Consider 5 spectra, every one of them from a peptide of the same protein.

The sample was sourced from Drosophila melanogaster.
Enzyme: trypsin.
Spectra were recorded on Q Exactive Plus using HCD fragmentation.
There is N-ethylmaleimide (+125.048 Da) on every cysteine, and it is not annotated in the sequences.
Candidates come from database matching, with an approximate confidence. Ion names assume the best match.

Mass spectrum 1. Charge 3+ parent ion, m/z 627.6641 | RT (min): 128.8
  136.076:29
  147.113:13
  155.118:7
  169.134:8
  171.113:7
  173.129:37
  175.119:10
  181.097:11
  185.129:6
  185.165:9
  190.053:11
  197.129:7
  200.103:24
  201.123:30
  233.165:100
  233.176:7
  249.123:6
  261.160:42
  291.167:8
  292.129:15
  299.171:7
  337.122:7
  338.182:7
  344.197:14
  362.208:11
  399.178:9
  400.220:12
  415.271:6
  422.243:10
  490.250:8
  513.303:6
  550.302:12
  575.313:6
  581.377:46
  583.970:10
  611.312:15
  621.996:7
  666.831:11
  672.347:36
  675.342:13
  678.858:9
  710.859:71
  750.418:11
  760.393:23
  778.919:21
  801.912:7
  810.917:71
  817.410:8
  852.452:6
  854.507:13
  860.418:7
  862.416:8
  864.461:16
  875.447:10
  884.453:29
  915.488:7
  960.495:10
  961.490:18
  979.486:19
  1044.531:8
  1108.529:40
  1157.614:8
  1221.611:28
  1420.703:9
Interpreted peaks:
147.113  y1
171.113  internal VA
173.129  internal TV-28
200.103  internal AQ
201.123  internal TV
233.165  a2
249.123  internal FT
261.160  b2
299.171  internal VAQ
344.197  b3-18
362.208  b3
400.220  internal TVAQ
422.243  y3
490.250  y8^2+
550.302  y4
611.312  y10^2+
666.831  y11-17^2+
675.342  y11^2+
678.858  y12-64^2+
710.859  y12^2+
750.418  y6
760.393  y13^2+
778.919  y14-64^2+
801.912  y14-18^2+
810.917  y14^2+
852.452  y15-64^2+
864.461  y7
875.447  y15-18^2+
884.453  y15^2+
915.488  y8-64
979.486  y8
1044.531  y9-64
1108.529  y9
1157.614  y10-64
1221.611  y10
1420.703  y12
Candidates: {"IFTVAQIEDNSIQM(+15.99)KK": 0.99}

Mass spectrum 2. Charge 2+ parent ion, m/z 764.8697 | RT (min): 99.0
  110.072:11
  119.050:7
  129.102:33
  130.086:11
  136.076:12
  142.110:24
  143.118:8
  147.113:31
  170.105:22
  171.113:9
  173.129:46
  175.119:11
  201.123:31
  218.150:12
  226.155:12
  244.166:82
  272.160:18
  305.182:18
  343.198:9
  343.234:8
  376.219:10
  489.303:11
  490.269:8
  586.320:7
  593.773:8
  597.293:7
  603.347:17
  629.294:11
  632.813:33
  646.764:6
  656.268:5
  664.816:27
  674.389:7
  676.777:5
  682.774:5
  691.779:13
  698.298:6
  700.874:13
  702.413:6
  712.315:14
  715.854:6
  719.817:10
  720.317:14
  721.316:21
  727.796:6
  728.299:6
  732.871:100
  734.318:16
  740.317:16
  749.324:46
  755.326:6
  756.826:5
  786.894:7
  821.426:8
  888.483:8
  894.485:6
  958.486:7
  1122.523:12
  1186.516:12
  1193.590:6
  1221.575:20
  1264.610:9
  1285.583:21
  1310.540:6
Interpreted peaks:
110.072  immonium H
129.102  y1-18
130.086  y1-17
147.113  y1
173.129  a2
201.123  b2
226.155  y2-18
244.166  y2
272.160  b3
343.198  b4
343.234  y3
490.269  y4
593.773  y9^2+
597.293  y10-64^2+
629.294  y10^2+
632.813  y11-64^2+
664.816  y11^2+
674.389  y6
732.871  p-64^2+
821.426  y7
894.485  y8-64
958.486  y8
1186.516  b10
1221.575  b11-64
1285.583  b11
Candidates: {"TVAACHM(+15.99)ALM(+15.99)VPK": 0.99}

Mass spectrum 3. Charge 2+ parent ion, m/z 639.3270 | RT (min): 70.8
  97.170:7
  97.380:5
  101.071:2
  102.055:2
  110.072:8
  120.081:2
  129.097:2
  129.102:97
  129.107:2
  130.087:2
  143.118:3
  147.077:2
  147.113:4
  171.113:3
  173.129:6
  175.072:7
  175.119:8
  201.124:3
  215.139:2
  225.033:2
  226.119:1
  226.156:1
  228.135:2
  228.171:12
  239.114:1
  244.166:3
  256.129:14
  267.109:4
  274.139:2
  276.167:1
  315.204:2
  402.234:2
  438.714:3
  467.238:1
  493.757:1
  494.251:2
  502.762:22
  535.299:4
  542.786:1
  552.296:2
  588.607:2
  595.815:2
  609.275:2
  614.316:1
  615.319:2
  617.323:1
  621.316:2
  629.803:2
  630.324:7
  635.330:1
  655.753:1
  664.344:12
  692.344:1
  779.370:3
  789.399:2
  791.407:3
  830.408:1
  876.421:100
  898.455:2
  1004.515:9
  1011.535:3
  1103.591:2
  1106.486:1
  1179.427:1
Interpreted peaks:
102.055  immonium E
120.081  immonium F
147.077  a2
175.072  b2
175.119  y1
226.156  internal KP
228.171  internal VK
256.129  b3-18
274.139  b3
315.204  internal SVK
402.234  b4
438.714  y7^2+
493.757  y8-18^2+
494.251  y8-17^2+
502.762  y8^2+
535.299  y4
552.296  y9^2+
595.815  y10^2+
614.316  b6
630.324  p-18^2+
664.344  y5
779.370  y6
876.421  y7
1004.515  y8
1103.591  y9
Candidates: {"SSVKPDEFNVR": 0.99}

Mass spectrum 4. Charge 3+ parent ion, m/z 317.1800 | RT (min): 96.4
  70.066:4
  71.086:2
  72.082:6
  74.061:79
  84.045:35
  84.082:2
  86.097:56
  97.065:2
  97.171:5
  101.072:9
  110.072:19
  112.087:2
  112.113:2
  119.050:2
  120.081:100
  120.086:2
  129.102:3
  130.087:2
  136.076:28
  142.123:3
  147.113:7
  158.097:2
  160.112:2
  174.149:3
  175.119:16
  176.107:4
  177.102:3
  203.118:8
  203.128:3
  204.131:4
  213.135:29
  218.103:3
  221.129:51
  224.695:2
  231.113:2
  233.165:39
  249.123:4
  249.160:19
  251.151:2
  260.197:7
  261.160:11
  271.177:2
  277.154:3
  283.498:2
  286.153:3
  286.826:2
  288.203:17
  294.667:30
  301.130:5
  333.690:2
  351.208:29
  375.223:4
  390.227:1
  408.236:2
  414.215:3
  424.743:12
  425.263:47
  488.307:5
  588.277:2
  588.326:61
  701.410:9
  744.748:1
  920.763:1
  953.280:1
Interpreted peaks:
74.061  a1
86.097  immonium L/I
110.072  immonium H
112.087  immonium R-17
120.081  immonium F
136.076  immonium Y
175.119  y1
213.135  y3^2+
221.129  a2
231.113  b2-18
233.165  internal FL-28
249.123  b2
249.160  internal LY-28
251.151  internal HL
261.160  internal FL
271.177  y2-17
277.154  internal LY
283.498  y6^3+
286.153  y4-17^2+
288.203  y2
294.667  y4^2+
301.130  internal YH
351.208  y5^2+
408.236  y3-17
414.215  internal LYH
424.743  y6^2+
425.263  y3
588.326  y4
701.410  y5
Candidates: {"TFLYHLR": 0.99}

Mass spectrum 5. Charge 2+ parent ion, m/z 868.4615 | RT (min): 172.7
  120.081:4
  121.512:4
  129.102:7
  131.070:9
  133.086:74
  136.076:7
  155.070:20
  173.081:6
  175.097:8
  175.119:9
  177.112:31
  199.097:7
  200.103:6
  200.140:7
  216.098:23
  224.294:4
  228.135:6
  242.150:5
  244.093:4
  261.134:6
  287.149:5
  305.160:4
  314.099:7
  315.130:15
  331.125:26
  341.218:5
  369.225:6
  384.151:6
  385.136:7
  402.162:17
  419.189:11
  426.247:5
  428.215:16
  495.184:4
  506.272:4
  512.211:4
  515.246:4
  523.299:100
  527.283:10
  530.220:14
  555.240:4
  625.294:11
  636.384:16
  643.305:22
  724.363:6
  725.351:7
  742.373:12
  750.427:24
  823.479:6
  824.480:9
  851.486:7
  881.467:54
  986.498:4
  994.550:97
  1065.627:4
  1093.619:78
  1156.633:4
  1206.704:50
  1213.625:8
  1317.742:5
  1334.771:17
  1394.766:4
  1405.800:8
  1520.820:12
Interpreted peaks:
175.119  y1
200.103  internal AQ
200.140  internal NL-28
216.098  b2
228.135  internal NL
242.150  internal QL
244.093  internal QD
314.099  b3-17
315.130  internal QDA
331.125  b3
341.218  internal QLV
369.225  y3
384.151  b4-18
385.136  b4-17
402.162  b4
426.247  y4
428.215  internal DAQL
506.272  y5-17
512.211  b5-18
523.299  y5
530.220  b5
625.294  b6-18
636.384  y6
643.305  b6
724.363  b7-18
725.351  b7-17
742.373  b7
750.427  y7
881.467  y8
986.498  b9
994.550  y9
1093.619  y10
1206.704  y11
1213.625  b11
1317.742  y12-17
1334.771  y12
1405.800  y13
1520.820  y14
Candidates: {"SQDAQLVIMNLPGPPR": 0.99}

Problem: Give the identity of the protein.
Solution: Kazachoc, isoform G (kcc, A0A0B4LGD3).

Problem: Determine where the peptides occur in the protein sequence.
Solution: TVAACHMALMVPK (776-788), IFTVAQIEDNSIQMKK (836-851), TFLYHLR (855-861), SSVKPDEFNVR (997-1007), SQDAQLVIMNLPGPPR (1023-1038).

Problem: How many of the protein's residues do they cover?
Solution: The coverage comes to 63 of 1077 residues, or 6%.